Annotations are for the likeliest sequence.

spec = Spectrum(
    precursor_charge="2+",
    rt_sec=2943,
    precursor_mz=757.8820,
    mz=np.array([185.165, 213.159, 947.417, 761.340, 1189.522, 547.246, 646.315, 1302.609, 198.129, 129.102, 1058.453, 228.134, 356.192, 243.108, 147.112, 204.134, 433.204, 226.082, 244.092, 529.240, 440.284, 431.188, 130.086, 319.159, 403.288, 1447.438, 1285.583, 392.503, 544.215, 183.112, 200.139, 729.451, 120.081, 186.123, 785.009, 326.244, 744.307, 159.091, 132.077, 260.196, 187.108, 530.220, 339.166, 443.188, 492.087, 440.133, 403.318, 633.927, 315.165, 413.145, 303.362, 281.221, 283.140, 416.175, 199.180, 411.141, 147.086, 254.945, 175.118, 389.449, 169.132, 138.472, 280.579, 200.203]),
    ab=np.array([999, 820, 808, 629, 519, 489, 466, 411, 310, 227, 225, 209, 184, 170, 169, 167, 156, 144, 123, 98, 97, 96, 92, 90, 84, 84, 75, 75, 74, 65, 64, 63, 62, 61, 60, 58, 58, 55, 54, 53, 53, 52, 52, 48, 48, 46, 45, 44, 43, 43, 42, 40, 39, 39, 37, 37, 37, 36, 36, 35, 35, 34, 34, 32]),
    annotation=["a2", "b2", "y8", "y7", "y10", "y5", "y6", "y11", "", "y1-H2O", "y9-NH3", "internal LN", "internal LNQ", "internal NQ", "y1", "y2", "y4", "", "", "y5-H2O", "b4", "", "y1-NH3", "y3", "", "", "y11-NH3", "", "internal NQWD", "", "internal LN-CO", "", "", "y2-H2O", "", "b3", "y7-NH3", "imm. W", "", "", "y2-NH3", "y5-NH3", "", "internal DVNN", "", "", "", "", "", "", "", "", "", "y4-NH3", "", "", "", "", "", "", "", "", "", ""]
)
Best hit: VILNQWDVNNDGK
Reliability: confident, 99%
Modified residues: none
Chemical formula: C66H103N19O22
Mass error: -2.0 ppm
Share of listed intensity explained: 79%
Backbone bonds with an ion: 11 of 12
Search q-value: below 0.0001
Order not fixed by the main ion series: V1-I2

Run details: The sample material stems from Schistosoma mansoni. Reanalysis of shotgun proteomics data from dissected esophageal fragments of adult Schistosoma mansoni worms, aimed at characterising esophageal gland proteins (such as MEG proteins) as potential vaccine antigens. The original design compared esophageal fragments with the posterior male body as a reference proteome. Conditions of this sample: material: esophageal fragment of adult worm; time: adult, 45 days after mouse infection. Protein cleavage by trypsin. Instrument = Q Exactive HF.